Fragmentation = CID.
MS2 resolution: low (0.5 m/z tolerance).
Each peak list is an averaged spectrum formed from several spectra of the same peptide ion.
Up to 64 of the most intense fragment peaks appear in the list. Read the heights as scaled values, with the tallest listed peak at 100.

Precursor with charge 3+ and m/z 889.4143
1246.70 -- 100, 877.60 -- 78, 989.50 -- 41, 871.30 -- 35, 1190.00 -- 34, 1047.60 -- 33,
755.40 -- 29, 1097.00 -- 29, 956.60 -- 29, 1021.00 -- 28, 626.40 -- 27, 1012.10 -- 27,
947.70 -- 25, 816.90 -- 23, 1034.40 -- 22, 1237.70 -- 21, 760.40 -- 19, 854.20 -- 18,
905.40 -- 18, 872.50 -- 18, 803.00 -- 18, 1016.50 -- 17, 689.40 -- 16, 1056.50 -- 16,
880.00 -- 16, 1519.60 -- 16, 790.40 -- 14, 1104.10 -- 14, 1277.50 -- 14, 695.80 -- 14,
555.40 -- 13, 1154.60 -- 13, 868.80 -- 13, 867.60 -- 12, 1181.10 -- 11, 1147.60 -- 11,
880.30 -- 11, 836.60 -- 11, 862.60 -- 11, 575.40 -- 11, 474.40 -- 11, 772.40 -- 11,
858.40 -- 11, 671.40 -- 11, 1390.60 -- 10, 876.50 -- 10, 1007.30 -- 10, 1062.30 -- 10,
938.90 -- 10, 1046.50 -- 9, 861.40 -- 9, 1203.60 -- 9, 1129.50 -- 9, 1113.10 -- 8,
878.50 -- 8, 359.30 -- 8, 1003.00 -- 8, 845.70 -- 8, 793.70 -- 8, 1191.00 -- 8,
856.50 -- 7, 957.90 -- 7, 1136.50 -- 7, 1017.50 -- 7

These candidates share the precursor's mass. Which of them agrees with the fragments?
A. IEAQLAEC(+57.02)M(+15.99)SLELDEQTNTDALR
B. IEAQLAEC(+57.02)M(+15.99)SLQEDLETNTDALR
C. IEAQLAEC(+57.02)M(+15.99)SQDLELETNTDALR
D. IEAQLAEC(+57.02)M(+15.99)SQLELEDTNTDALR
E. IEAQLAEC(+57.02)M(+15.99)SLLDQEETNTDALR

D. A count of matched b and y ions gives 17 for A, 19 for B, 17 for C, 22 for D and 16 for E.

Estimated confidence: 0.99
Marked peaks:
- 359.30: y3
- 474.40: y4
- 555.40: b5
- 575.40: y5
- 626.40: b6
- 671.40: y6-H2O
- 689.40: y6
- 695.80: b12^2 or y12^2
- 755.40: b7
- 760.40: b13^2
- 772.40: y7-H2O
- 790.40: y7
- 803.00: y14^2
- 816.90: b14^2
- 867.60: y15-H2O^2
- 876.50: y15^2
- 905.40: y8
- 938.90: b16^2
- 956.60: y16^2
- 989.50: b17^2
- 1012.10: y17-H2O^2
- 1016.50: y9-H2O
- 1021.00: y17^2
- 1034.40: y9
- 1046.50: b18^2
- 1047.60: y18-H2O^2
- 1056.50: y18^2
- 1097.00: b19^2
- 1104.10: y19-H2O^2
- 1113.10: y19^2
- 1147.60: y10
- 1154.60: b20^2
- 1181.10: b21-H2O^2
- 1190.00: b21^2
- 1203.60: y21-H2O^2
- 1237.70: b22-H2O^2
- 1246.70: b22^2
- 1277.50: b11 or y22^2
- 1390.60: b12
- 1519.60: b13